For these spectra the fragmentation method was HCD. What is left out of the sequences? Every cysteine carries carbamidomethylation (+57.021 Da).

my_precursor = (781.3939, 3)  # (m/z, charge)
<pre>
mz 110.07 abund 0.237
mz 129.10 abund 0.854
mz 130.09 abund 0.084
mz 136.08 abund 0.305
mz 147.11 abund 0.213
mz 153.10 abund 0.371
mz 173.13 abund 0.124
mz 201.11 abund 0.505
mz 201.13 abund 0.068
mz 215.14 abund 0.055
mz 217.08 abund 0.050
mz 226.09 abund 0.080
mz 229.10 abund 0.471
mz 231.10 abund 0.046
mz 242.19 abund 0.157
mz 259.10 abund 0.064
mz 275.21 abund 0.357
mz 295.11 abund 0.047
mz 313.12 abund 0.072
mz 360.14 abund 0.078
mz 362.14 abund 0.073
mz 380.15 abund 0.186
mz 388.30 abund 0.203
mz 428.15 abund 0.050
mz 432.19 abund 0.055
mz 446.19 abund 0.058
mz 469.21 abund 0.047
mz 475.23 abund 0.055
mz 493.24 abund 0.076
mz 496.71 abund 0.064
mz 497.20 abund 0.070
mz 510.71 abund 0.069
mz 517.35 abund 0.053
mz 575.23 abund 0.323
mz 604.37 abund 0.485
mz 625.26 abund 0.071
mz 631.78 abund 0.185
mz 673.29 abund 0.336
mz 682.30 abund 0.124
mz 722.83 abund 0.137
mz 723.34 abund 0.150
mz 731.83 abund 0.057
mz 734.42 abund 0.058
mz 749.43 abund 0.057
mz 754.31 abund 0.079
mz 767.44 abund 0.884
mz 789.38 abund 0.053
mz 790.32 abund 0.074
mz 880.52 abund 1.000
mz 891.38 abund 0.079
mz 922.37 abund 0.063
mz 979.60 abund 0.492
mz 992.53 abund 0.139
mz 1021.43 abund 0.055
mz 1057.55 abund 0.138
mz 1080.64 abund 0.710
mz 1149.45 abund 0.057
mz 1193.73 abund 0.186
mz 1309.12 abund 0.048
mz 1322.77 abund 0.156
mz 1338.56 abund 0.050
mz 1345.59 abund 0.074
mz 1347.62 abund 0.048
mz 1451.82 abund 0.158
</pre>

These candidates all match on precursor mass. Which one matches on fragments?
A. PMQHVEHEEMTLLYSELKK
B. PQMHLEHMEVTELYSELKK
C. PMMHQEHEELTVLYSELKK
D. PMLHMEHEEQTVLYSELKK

Result: C, PMMHQEHEELTVLYSELKK.

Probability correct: 99%
Peaks accounted for: 110.07 is imm H | 129.10 is y1-H2O+ | 130.09 is y1-NH3+ | 136.08 is imm Y | 147.11 is y1+ | 173.13 is TV-CO internal | 201.11 is a2+ | 201.13 is TV internal | 215.14 is LT internal | 217.08 is SE internal | 229.10 is b2+ | 231.10 is EE-CO internal | 242.19 is LK internal | 259.10 is EE internal | 275.21 is y2+ | 360.14 is b3+ | 362.14 is YSE-H2O internal | 380.15 is YSE internal | 388.30 is y3+ | 446.19 is b7++ | 469.21 is a4+ | 493.24 is LYSE internal | 497.20 is b4+ | 510.71 is b8++ | 517.35 is y4+ | 575.23 is b9++ | 604.37 is y5+ | 625.26 is b5+ | 631.78 is b10++ | 673.29 is b11-H2O++ | 682.30 is b11++ | 722.83 is b12-H2O++ | 723.34 is b12-H2O++ isotope | 731.83 is b12++ | 749.43 is y6-H2O+ | 754.31 is b6+ | 767.44 is y6+ | 880.52 is y7+ | 891.38 is b7+ | 979.60 is y8+ | 1057.55 is y17++ | 1080.64 is y9+ | 1149.45 is b9+ | 1193.73 is y10+ | 1322.77 is y11+ | 1345.59 is b11-H2O+ | 1451.82 is y12+